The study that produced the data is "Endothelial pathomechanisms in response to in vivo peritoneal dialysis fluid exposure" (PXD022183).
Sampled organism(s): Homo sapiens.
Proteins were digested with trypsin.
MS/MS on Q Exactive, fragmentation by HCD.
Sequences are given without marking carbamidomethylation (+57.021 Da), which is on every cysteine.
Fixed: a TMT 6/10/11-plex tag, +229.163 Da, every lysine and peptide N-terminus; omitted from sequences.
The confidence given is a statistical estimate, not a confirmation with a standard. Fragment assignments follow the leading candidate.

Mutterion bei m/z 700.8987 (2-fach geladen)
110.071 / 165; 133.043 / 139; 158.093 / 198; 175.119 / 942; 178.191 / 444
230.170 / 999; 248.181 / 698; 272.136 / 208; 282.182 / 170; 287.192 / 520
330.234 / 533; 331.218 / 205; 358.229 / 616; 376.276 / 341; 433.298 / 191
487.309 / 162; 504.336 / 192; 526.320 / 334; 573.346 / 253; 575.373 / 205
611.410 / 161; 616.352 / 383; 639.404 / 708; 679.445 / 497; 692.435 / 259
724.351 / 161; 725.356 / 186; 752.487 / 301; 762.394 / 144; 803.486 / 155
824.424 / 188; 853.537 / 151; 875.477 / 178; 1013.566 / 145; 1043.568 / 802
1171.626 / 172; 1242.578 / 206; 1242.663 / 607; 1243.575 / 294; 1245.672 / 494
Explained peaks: immonium C(cam) 133.043; y1-NH3 158.093; y1 175.119; tag ion 230.170; y2-NH3 272.136; internal-PAL 282.182; b1 287.192; a2 330.234; b2 358.229; b4 526.320; a5 611.410; b5 639.404; b6 752.487; y6 762.394; b7 853.537; y7 875.477; b8 1013.566; y9 1043.568
First choice: GAPALLTCVNR - almost certain
Modified residues: only the fixed ones | Monoisotopic mass: 1399.7809 Da | Precursor mass error: +1.4 ppm | Intensity explained: 53% | Bond coverage: 8 of 10 | Source protein: Matrix remodeling-associated protein 8 (MXRA8, Q9BRK3) | Position in protein: 179-189 | Measured neutral mass: 1399.783 Da